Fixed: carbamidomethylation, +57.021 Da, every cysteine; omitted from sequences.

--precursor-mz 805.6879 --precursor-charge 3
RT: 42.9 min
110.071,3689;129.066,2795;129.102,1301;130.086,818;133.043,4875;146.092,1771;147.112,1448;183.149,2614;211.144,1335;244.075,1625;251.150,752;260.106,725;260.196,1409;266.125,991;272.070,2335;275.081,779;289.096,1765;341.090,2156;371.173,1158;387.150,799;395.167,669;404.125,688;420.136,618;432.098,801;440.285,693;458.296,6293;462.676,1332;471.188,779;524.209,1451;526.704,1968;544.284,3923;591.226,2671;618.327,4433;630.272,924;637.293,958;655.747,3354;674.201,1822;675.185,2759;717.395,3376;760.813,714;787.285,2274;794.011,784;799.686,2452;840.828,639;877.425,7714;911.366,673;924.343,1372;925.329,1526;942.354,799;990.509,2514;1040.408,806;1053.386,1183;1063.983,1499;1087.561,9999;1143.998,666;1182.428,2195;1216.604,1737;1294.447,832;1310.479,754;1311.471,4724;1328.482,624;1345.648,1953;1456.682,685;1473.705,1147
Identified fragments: immonium H 110.071, y1-H2O 129.102, y1-NH3 130.086, immonium C(cam) 133.043, y1 147.112, internal-PL-CO 183.149, internal-PL 211.144, internal-LH 251.150, internal-CV 260.106, y2 260.196, internal-HQ 266.125, b2-NH3 272.070, internal-CN 275.081, b2 289.096, internal-PLC 371.173, internal-QEE 387.150, internal-HQE 395.167, internal-CNE 404.125, internal-CVC 420.136, b3-NH3 432.098, y4-H2O 440.285, y4 458.296, b7-H2O 2+ 462.676, internal-HQEE 524.209, b8-H2O 2+ 526.704, y9 2+ 544.284, b9-H2O 2+ 591.226, y5 618.327, internal-PLCVC 630.272, b10-H2O 2+ 655.747, b5-H2O 674.201, b5-NH3 675.185, y6 717.395, b12-H2O 2+ 760.813, b6-H2O 787.285, prec-H2O 3+ 799.686, b13-H2O 2+ 840.828, y7 877.425, b7-H2O 924.343, b7-NH3 925.329, b7 942.354, y8 990.509, b8-NH3 1053.386, y17 2+ 1063.983, y9 1087.561, y18 2+ 1143.998, b9-NH3 1182.428, y10 1216.604, b10-H2O 1310.479, b10-NH3 1311.471, y11 1345.648, y12-NH3 1456.682, y12 1473.705
Rank 1: QCCNELHQEEPLCVCPTLK
Probability correct: 0.99
Elemental formula: C98H159N29O34S4; Matched intensity: 89%; Bond coverage: 13 of 18; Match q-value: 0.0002; Neutral mass: 2414.042 Da; Peptide ends: one end was not made by the enzyme; Order taken from the database: C3-H7, P16-T17

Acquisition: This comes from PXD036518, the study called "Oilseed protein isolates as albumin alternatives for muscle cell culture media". Sample conditions: organism: Brassica napus; material: rapeseed protein isolate; extract: alkaline extraction, acid precipitation, soluble at pH 7.2, ultrafiltration 3 kDa. Enzymatic digestion was performed using trypsin. Fragmentation: HCD; instrument: Orbitrap Exploris 480.